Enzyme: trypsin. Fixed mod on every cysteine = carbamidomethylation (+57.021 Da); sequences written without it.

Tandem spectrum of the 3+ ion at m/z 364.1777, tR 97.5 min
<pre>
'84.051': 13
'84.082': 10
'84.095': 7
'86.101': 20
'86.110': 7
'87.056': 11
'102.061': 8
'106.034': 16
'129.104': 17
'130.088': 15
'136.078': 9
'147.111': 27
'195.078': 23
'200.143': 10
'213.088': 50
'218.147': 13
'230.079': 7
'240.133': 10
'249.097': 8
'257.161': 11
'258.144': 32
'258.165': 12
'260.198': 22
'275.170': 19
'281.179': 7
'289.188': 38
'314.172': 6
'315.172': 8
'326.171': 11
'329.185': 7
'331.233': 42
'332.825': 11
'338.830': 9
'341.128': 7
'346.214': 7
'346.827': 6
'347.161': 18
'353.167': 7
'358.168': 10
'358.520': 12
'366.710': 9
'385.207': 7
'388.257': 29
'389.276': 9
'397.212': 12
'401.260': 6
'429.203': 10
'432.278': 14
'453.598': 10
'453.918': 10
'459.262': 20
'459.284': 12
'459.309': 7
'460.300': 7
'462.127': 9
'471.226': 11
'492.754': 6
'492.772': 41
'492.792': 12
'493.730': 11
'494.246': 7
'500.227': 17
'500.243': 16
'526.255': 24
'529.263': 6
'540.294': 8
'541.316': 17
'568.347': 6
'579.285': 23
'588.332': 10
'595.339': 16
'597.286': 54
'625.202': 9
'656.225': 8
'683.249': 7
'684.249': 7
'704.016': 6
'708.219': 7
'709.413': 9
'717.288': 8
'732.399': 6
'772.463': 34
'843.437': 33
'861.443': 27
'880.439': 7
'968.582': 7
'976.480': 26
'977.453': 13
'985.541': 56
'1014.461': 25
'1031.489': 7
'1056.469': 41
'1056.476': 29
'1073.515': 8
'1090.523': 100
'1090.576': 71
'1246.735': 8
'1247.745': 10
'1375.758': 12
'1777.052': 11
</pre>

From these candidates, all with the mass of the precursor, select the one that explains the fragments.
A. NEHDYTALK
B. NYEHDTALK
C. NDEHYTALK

(C)
Count of matched b and y ions: 6 for A, 5 for B and 10 for C.

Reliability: confident, 99%
Peak identities:
a(1): 87.056
y(1)-NH3: 130.088
immonium Y: 136.078
y(1): 147.111
b(2): 230.079
y(2): 260.198
y(3): 331.233
parent-H2O 3+: 358.168
y(6) 2+: 366.710
y(4): 432.278
y(5): 595.339
y(6): 732.399
y(7)-H2O: 843.437
y(7): 861.443
y(8): 976.480